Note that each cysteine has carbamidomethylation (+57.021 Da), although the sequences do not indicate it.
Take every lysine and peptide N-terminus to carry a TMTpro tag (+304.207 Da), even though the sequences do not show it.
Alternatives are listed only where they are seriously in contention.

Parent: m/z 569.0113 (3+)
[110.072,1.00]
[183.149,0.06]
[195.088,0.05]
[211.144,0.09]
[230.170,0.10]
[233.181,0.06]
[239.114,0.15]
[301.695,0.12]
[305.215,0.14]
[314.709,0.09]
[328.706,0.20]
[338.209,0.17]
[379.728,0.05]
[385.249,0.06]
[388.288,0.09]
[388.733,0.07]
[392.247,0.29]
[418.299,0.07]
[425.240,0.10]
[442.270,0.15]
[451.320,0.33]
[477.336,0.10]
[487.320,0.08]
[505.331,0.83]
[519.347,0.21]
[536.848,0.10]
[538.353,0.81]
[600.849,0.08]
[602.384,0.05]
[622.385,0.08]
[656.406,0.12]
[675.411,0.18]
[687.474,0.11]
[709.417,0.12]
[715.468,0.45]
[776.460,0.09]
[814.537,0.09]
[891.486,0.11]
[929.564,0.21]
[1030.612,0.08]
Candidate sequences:
* SLPLVDTHSK (prob. 0.99)
Calculated monoisotopic mass: 1704.0067 Da; Share of listed intensity explained: 78%; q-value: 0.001; Protein match: Vimentin (VIM, P08670); Species: Homo sapiens; Precursor neutral mass: 1704.012 Da; Cleavage: one end was not made by the enzyme; Residues whose order the peaks leave open: none
Peak labels:
  110.072 imm. H
  183.149 internal LP-CO
  211.144 internal LP
  239.114 internal TH
  305.215 intact tag
  338.209 y(3)(2+)
  379.728 y(4)-H2O(2+)
  388.733 y(4)(2+)
  392.247 b(1)
  425.240 internal PLVD
  451.320 y(1)
  477.336 a(2)
  487.320 b(2)-H2O
  505.331 b(2)
  538.353 y(2)
  600.849 y(8)(2+)
  602.384 b(3)
  675.411 y(3)
  687.474 a(4)
  715.468 b(4)
  776.460 y(4)
  814.537 b(5)
  891.486 y(5)
  929.564 b(6)
  1030.612 b(7)

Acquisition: Sample details: organism: Homo sapiens; influenza A virus; strain: A549; material: cells; fraction: F14. Digestion protease: trypsin. The fragments were produced by HCD.